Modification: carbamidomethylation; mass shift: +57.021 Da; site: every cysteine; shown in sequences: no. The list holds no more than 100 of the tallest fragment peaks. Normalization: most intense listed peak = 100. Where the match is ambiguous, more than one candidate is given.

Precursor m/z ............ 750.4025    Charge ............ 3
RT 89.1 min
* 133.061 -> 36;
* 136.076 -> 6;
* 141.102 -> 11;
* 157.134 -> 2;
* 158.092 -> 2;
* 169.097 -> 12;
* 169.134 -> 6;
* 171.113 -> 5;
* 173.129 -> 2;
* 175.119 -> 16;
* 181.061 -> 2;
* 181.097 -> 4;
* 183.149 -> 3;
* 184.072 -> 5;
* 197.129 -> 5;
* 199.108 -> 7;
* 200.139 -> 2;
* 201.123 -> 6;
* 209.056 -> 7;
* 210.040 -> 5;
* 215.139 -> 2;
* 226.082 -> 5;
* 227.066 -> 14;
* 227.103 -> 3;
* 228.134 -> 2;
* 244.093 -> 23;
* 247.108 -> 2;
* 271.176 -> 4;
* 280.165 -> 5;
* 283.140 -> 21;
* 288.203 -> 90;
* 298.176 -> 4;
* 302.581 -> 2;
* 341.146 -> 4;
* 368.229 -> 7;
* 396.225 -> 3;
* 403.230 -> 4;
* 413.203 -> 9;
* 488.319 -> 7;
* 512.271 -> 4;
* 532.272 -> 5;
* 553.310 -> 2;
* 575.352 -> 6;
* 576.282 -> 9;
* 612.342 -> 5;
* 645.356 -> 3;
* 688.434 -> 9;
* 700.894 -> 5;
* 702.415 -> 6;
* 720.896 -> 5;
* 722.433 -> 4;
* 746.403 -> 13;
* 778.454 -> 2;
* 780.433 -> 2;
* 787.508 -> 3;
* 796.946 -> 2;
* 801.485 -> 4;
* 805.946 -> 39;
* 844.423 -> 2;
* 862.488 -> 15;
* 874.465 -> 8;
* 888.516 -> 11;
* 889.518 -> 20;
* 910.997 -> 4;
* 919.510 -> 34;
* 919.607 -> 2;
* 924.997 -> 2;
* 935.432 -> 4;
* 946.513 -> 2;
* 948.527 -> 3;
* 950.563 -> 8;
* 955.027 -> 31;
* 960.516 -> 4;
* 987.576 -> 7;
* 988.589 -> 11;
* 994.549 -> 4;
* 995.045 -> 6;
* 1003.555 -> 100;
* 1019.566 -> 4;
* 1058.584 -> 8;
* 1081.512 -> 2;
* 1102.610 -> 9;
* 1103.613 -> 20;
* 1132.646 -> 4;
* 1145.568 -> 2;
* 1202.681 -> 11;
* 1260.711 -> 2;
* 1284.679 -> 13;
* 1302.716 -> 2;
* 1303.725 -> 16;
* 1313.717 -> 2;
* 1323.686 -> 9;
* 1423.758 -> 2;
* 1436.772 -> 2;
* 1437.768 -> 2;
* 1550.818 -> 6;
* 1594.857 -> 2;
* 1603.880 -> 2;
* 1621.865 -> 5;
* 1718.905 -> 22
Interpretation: DQPANIGIRPEALQTIEDLR (confidence 99%)
Mass error: +2.0 ppm
Bonds covered: 15 of 19
Protein's organism: Cajanus cajan
Measured neutral mass: 2248.186 Da
Explained peaks: 141.102 is int. PA-28; 158.092 is y1-17; 169.097 is int. PA; 171.113 is int. IG; 175.119 is y1; 197.129 is int. TI-18; 199.108 is int. PE-28; 200.139 is int. NI-28; 215.139 is int. TI; 226.082 is b2-18; 227.066 is b2-17; 227.103 is int. PE; 228.134 is int. NI; 244.093 is b2; 271.176 is y2-17; 283.140 is int. PAN; 288.203 is y2; 341.146 is b3; 396.225 is int. PANI; 403.230 is y3; 532.272 is y4; 645.356 is y5; 720.896 is y12^2; 746.403 is y6; 796.946 is y14-18^2; 805.946 is y14^2; 862.488 is y15^2; 874.465 is y7; 910.997 is y16-17^2; 919.510 is y16^2; 946.513 is y17-17^2; 955.027 is y17^2; 994.549 is y18-18^2; 995.045 is y18-17^2; 1003.555 is y18^2; 1058.584 is y9; 1284.679 is y11; 1423.758 is y12-17

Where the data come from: Source species: Cajanus cajan. The sample: material: leaf. The digesting enzyme was trypsin. The spectra were recorded on Q Exactive HF.